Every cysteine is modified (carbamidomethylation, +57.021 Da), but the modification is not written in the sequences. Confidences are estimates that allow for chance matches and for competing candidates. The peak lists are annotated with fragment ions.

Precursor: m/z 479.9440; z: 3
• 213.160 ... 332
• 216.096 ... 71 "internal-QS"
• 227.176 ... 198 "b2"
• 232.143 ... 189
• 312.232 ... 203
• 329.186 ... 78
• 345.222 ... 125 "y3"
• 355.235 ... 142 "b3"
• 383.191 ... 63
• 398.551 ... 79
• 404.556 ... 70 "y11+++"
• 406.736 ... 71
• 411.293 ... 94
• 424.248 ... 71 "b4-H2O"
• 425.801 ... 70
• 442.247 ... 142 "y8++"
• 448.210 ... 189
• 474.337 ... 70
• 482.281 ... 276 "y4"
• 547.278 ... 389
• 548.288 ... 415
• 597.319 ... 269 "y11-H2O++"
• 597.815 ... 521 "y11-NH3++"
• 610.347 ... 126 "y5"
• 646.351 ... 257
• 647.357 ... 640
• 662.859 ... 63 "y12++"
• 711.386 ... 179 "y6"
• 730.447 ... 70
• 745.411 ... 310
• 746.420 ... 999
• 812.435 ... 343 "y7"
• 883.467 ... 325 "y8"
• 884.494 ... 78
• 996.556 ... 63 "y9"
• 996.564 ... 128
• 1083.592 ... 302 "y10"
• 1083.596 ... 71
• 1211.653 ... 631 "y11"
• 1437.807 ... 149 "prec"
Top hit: LIQSLATTQHGLR
P(correct): 0.99
Formula: C62H108N20O19 | Theoretical neutral mass: 1436.8100 Da | Precursor mass error: +0.1 ppm | Intensity explained: 46% | Bonds covered: 10 of 12 | Observed mass: 1436.810 Da | Residues whose order the peaks leave open: G11-R13

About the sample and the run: The sample was taken from Oncorhynchus mykiss. Rainbow trout were bath-exposed to Yersinia ruckeri biotype 1 (CSF007-82) or biotype 2 (A7959-11), or mock-exposed to sterile broth, and the posterior intestinal mucosa was sampled to profile proteome changes. Pools of three fish form three biological replicates per group; these runs are the information-dependent acquisition runs at 3 days post exposure. Experimental condition: material: posterior intestinal mucosa; treatment: mock exposure (sterile tryptic soya broth); time: 3 days post exposure; extract: FASP tryptic digest. The proteins underwent trypsin digestion. MS/MS acquired on TripleTOF 5600.